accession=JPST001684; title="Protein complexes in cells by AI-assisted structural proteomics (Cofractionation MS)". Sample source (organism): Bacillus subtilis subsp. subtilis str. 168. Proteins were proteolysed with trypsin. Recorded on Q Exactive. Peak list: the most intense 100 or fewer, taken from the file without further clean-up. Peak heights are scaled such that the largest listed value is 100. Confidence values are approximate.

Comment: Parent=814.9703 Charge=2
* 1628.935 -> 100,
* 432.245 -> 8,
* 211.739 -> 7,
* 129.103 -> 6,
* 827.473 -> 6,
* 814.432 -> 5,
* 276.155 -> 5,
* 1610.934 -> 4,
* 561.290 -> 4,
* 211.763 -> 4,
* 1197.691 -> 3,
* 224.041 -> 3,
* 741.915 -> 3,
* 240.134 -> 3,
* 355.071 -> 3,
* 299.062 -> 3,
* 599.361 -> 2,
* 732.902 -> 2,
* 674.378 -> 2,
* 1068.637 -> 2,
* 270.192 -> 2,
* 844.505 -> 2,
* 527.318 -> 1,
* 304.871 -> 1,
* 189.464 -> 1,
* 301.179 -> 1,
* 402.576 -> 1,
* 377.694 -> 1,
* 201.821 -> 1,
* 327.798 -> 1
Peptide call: IRGAGTGTIKIEGVEK (confidence 0.90)
Mods: none
Calculated mass: 1627.9257 Da
Precursor error: +0.2 ppm
Intensity explained: 76%
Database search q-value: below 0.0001
Measured neutral mass: 1627.926 Da
Stretches of unproven order: I1-R2, G3-I9, G13-V14
Matched peaks: 1628.935 -> precursor; 432.245 -> y_4; 129.103 -> y_1-H2O; 827.473 -> b_9; 276.155 -> y_2; 561.290 -> y_5; 1197.691 -> b_12; 741.915 -> b_15^2; 732.902 -> b_15-H2O^2; 674.378 -> y_6; 1068.637 -> b_11; 270.192 -> b_2